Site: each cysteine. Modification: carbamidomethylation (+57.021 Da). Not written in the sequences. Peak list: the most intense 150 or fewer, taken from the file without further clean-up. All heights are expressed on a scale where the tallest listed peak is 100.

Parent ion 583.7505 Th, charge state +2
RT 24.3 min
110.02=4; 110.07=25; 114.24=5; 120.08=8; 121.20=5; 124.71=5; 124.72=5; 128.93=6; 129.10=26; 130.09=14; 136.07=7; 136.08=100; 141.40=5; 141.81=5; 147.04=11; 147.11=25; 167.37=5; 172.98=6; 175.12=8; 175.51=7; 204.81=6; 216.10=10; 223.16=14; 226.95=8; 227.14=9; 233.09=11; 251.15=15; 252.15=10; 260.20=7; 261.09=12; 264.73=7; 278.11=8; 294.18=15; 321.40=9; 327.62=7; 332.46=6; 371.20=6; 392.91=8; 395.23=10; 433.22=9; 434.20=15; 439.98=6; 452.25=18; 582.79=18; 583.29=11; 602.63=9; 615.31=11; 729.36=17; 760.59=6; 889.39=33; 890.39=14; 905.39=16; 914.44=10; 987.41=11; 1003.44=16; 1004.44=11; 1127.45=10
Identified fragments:
  147.11 y1
  294.18 y2
  395.23 y3
  452.25 y4
  615.31 y5
  729.36 y6
  889.39 y7
  1003.44 y8
  278.11 b2
  129.10 y1-H2O
  130.09 y1-NH3
  261.09 b2-NH3
  120.08 imm F
  136.08 imm Y
  890.39 y7 isotope
  1004.44 y8 isotope
Call: YNCNYGTFK
Estimated confidence: near certain
Modified residues: only the fixed ones
Monoisotopic mass: 1165.4862 Da
Share of listed intensity explained: 48%
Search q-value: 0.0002
Protein's organism: Flavobacterium johnsoniae
Measured neutral mass: 1165.486 Da

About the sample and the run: Sample source (organism): Flavobacterium johnsoniae UW101. Conditions of this sample: strain: UW101; extract: SDS-PAGE gel bands, trypsin digest. The protein sample was treated with trypsin for digestion. The instrument used was Orbitrap Fusion Lumos.